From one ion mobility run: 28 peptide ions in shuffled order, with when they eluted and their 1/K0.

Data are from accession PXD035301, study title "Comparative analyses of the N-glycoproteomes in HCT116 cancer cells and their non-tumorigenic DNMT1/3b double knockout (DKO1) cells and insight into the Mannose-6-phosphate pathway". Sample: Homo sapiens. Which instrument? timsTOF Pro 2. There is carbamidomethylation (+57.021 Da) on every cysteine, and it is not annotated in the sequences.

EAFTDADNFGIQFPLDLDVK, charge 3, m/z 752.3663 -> 1/K0 0.907, RT 50.6 min
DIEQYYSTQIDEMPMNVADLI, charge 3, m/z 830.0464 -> 1/K0 0.960, RT 53.0 min
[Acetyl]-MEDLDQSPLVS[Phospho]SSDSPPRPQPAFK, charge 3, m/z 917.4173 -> 1/K0 1.044, RT 43.2 min
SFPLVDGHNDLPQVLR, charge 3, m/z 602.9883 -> 1/K0 0.804, RT 38.5 min
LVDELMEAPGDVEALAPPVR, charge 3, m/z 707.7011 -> 1/K0 0.999, RT 46.3 min
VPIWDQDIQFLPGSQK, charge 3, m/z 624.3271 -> 1/K0 0.888, RT 44.8 min
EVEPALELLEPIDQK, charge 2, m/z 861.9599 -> 1/K0 1.106, RT 44.3 min
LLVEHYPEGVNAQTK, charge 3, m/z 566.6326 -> 1/K0 0.800, RT 20.7 min
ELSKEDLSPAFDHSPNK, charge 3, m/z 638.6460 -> 1/K0 0.873, RT 19.7 min
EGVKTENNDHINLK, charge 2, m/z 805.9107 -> 1/K0 1.045, RT 10.0 min
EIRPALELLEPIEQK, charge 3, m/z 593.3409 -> 1/K0 0.910, RT 38.8 min
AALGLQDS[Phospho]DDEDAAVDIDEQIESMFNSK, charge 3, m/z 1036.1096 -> 1/K0 1.078, RT 51.9 min
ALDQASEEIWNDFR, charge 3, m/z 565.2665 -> 1/K0 0.849, RT 40.8 min
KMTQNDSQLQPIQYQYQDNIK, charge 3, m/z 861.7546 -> 1/K0 0.969, RT 25.7 min
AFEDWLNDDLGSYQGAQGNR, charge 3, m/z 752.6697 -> 1/K0 0.984, RT 41.2 min
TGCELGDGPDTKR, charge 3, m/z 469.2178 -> 1/K0 0.774, RT 8.6 min
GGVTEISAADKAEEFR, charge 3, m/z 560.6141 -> 1/K0 0.852, RT 22.5 min
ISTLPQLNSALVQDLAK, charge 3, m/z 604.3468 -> 1/K0 0.893, RT 44.4 min
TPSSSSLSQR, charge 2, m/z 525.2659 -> 1/K0 0.867, RT 7.5 min
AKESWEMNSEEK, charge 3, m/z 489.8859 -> 1/K0 0.760, RT 10.9 min
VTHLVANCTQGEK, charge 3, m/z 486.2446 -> 1/K0 0.789, RT 8.3 min
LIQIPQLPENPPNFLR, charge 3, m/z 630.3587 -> 1/K0 0.853, RT 48.8 min
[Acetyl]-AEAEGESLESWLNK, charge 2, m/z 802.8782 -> 1/K0 1.115, RT 44.1 min
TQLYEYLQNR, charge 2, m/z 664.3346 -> 1/K0 0.973, RT 27.3 min
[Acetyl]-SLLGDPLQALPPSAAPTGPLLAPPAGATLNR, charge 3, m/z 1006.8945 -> 1/K0 1.094, RT 52.0 min
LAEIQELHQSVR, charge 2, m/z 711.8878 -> 1/K0 1.046, RT 19.7 min
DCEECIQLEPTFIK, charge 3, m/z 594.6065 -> 1/K0 0.859, RT 38.6 min
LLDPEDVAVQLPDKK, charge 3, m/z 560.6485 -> 1/K0 0.902, RT 32.5 min